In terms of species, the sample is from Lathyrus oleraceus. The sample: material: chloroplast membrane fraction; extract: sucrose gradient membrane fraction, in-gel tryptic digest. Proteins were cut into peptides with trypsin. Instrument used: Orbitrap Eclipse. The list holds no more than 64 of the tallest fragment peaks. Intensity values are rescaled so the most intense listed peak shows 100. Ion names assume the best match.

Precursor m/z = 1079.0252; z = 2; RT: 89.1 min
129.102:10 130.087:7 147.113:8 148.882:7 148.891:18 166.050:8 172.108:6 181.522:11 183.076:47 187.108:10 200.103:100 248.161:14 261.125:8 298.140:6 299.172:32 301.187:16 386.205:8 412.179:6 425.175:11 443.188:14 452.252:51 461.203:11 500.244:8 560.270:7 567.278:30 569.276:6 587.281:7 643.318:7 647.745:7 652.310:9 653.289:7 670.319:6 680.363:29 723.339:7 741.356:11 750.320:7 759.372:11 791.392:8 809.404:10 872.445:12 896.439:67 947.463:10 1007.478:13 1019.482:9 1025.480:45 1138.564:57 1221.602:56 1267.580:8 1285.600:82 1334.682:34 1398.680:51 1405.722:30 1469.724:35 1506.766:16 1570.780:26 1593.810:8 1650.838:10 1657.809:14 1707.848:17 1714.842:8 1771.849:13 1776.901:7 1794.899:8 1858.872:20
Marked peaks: 147.113 y1 | 248.161 y2 | 452.252 y4 | 567.278 y5 | 680.363 y6 | 809.404 y7 | 896.439 y8 | 1025.480 y9 | 1138.564 y10 | 1285.600 y11 | 1398.680 y12 | 1469.724 y13 | 1570.780 y14 | 1657.809 y15 | 1714.842 y16 | 1771.849 y17 | 1858.872 y18 | 200.103 b2 | 299.172 b3 | 386.205 b4 | 500.244 b6 | 587.281 b7 | 759.372 b9 | 872.445 b10 | 1019.482 b11 | 129.102 y1-H2O | 130.087 y1-NH3 | 791.392 y7-H2O | 1007.478 y9-H2O | 1221.602 y11-CH4SO | 1267.580 y11-H2O | 1334.682 y12-CH4SO | 1405.722 y13-CH4SO | 1506.766 y14-CH4SO | 1593.810 y15-CH4SO | 1707.848 y17-CH4SO | 183.076 b2-NH3 | 569.276 b7-H2O | 670.319 b8-H2O | 741.356 b9-H2O | 172.108 a2 | 187.108 internal VS | 261.125 internal IM[Oxidation]
Proposed peptides: {"AQVSGGSTAIM[Oxidation]LESELDGFTK": "firm"}
Modified residues: oxidation on M11 | Monoisotopic mass: 2156.0307 Da | Backbone bonds with an ion: 18 of 20 | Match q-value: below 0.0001 | Protein: Uncharacterized protein (KIW84_050406, A0A9D5AC14) | Location: 305-325 | Observed mass: 2156.036 Da | Stretches of unproven order: A1-Q2, G18-F19